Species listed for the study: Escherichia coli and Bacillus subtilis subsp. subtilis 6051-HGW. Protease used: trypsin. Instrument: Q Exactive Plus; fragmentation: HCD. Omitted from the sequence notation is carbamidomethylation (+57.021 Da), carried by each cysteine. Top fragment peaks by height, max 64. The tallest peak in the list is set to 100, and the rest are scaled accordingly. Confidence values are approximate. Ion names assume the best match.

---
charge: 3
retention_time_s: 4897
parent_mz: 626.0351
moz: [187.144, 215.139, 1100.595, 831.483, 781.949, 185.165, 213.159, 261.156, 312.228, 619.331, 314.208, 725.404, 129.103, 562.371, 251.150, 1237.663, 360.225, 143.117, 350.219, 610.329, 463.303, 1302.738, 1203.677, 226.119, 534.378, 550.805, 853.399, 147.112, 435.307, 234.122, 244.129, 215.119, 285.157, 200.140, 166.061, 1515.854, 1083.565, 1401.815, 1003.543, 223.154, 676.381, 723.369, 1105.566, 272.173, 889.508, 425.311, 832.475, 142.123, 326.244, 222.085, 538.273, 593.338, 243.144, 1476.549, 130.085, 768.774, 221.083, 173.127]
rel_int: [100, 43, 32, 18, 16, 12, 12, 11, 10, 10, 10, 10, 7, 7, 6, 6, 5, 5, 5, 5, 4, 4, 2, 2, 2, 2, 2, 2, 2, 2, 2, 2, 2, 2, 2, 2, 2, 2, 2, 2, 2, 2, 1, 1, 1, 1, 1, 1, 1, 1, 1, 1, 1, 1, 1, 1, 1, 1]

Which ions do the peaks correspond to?
129.103 y1-H2O
130.085 y1-NH3
147.112 y1
185.165 LV-CO internal
187.144 a2
213.159 LV internal
215.139 b2
223.154 IH-CO internal
243.144 y2-H2O
244.129 y2-NH3
251.150 IH internal
261.156 y2
312.228 VIV internal
314.208 b3
326.244 LVI internal
350.219 VIH internal
360.225 y3
425.311 LVIV internal
463.303 IVIH internal
550.805 y10++
610.329 y11-H2O++
619.331 y11++
725.404 y13++
781.949 y14++
831.483 y15++
889.508 y8
1003.543 y9
1083.565 y10-NH3
1100.595 y10
1237.663 y11

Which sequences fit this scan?
TLVIVIHPNLETSVVNK 99%